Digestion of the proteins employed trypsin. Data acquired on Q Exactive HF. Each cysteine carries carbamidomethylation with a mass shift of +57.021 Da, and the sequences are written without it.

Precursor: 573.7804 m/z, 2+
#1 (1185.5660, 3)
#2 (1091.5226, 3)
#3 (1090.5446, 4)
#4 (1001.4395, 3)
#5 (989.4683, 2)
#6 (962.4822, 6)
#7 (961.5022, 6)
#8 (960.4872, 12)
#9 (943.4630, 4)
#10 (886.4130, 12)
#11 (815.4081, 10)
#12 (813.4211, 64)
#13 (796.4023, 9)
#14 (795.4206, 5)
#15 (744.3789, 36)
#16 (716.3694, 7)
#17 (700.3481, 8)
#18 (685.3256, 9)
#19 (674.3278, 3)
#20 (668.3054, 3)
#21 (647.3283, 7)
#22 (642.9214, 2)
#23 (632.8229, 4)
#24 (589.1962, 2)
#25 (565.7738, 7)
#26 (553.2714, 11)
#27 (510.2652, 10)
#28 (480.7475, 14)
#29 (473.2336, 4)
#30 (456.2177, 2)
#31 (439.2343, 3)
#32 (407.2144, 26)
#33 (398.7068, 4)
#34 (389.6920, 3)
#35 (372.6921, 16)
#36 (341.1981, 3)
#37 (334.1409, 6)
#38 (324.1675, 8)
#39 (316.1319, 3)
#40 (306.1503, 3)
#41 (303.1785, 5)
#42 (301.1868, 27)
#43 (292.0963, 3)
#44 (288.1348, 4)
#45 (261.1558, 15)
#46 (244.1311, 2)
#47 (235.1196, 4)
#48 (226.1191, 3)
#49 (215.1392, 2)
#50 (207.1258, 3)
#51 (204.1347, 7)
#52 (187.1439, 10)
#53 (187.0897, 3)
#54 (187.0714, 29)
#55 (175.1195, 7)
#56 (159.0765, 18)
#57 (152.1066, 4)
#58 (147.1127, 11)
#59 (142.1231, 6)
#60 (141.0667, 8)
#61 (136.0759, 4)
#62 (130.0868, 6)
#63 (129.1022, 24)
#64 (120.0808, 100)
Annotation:
120.0808: F immonium
129.1022: y1-H2O
130.0868: y1-NH3
147.1127: y1
159.0765: a2
187.0714: b2
244.1311: y2-NH3
261.1558: y2
316.1319: b3-H2O
334.1409: b3
407.2144: y7++
456.2177: internal SRPD
473.2336: y4
480.7475: y8++
553.2714: internal PSRPD
674.3278: b6
716.3694: y6
796.4023: y7-NH3
813.4211: y7
886.4130: b8
943.4630: y8-NH3
960.4872: y8
Suggested sequence: GEFPSRPDNK
Confidence: 0.99
Chemical formula: C49H75N15O17
Explained intensity: 59%
Neutral mass: 1145.546 Da
Residues the ladder does not order: G1-E2, S5-R6, P7-D8